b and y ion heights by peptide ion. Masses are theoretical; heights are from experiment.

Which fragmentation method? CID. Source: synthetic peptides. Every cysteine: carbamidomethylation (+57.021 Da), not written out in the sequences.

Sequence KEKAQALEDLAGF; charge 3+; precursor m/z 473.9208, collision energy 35
166.086|9 (y1),
193.624|1 (b3(2+)),
223.108|16 (y2),
229.142|1 (b4(2+)),
258.145|1 (b2),
294.145|3 (y3),
328.690|1 (b6(2+)),
385.232|1 (b7(2+)),
386.240|1 (b3),
407.229|1 (y4),
449.753|1 (b8(2+)),
457.277|1 (b4),
507.267|1 (b9(2+)),
522.256|1 (y5),
563.809|8 (b10(2+)),
581.809|1 (y11(2+)),
585.336|1 (b5),
599.327|100 (b11(2+)),
627.838|54 (b12(2+)),
646.330|1 (y12(2+)),
651.298|1 (y6),
656.373|1 (b6),
764.383|1 (y7),
769.457|1 (b7),
898.499|1 (b8),
963.478|1 (y9),
1013.526|1 (b9),
1034.515|1 (y10),
1126.610|1 (b10)

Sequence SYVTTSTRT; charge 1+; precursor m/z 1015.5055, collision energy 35
350.171|2 (b3),
377.214|6 (y3),
451.219|5 (b4),
464.246|6 (y4),
552.266|6 (b5),
565.294|7 (y5),
639.298|2 (b6),
666.342|7 (y6),
740.346|2 (b7),
765.410|4 (y7),
896.447|100 (b8),
928.473|2 (y8)

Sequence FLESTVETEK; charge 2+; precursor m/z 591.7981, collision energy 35
261.160|32 (b2),
276.155|1 (y2),
303.161|1 (y5(2+)),
353.685|1 (y6(2+)),
377.203|7 (y3),
390.202|13 (b3),
397.201|1 (y7(2+)),
461.722|3 (y8(2+)),
477.234|5 (b4),
506.246|12 (y4),
518.264|3 (y9(2+)),
578.282|3 (b5),
605.314|15 (y5),
677.350|3 (b6),
706.362|10 (y6),
793.394|41 (y7),
806.393|2 (b7),
907.441|1 (b8),
922.436|100 (y8),
1035.520|3 (y9),
1036.483|3 (b9)